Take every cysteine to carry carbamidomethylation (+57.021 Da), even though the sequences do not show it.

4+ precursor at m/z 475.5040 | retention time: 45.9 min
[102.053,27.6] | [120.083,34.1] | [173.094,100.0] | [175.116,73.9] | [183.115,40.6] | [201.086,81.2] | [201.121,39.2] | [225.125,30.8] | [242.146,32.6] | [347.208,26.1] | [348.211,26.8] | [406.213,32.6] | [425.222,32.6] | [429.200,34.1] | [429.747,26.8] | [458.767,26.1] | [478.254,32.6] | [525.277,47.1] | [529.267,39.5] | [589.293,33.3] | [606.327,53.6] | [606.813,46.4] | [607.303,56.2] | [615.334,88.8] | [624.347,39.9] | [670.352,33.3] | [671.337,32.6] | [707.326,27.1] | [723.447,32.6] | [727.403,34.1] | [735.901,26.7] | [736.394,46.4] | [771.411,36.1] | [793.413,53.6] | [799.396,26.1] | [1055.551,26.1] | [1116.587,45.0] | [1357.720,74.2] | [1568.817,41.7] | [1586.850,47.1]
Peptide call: AELDIQLEELERERR - 0.99
PTMs: none | Mass error: +0.6 ppm | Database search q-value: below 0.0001 | Precursor neutral mass: 1897.987 Da | Stretches of unproven order: A1-E2, L10-R14
Fragment assignments:
[102.053,27.6] "E immonium" | [120.083,34.1] "?" | [173.094,100.0] "a2" | [175.116,73.9] "y1" | [183.115,40.6] "?" | [201.086,81.2] "b2" | [201.121,39.2] "?" | [225.125,30.8] "?" | [242.146,32.6] "?" | [347.208,26.1] "?" | [348.211,26.8] "?" | [406.213,32.6] "?" | [425.222,32.6] "?" | [429.200,34.1] "b4" | [429.747,26.8] "y6++" | [458.767,26.1] "?" | [478.254,32.6] "?" | [525.277,47.1] "?" | [529.267,39.5] "?" | [589.293,33.3] "?" | [606.327,53.6] "y9-H2O++" | [606.813,46.4] "y9-NH3++" | [607.303,56.2] "?" | [615.334,88.8] "y9++" | [624.347,39.9] "?" | [670.352,33.3] "b6" | [671.337,32.6] "?" | [707.326,27.1] "?" | [723.447,32.6] "?" | [727.403,34.1] "y5-H2O" | [735.901,26.7] "y11++" | [736.394,46.4] "?" | [771.411,36.1] "?" | [793.413,53.6] "y12++" | [799.396,26.1] "?" | [1055.551,26.1] "?" | [1116.587,45.0] "y8" | [1357.720,74.2] "y10" | [1568.817,41.7] "y12-NH3" | [1586.850,47.1] "?"

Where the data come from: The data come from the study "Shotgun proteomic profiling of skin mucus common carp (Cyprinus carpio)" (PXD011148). Source organism: Cyprinus carpio. Recorded for this sample: material: skin mucus; treatment: Ichthyophthirius multifiliis exposure by cohabitation; time: 1 day post-exposure; group: exposed 1 day. Digestion protease: trypsin. Data acquired on TripleTOF 5600.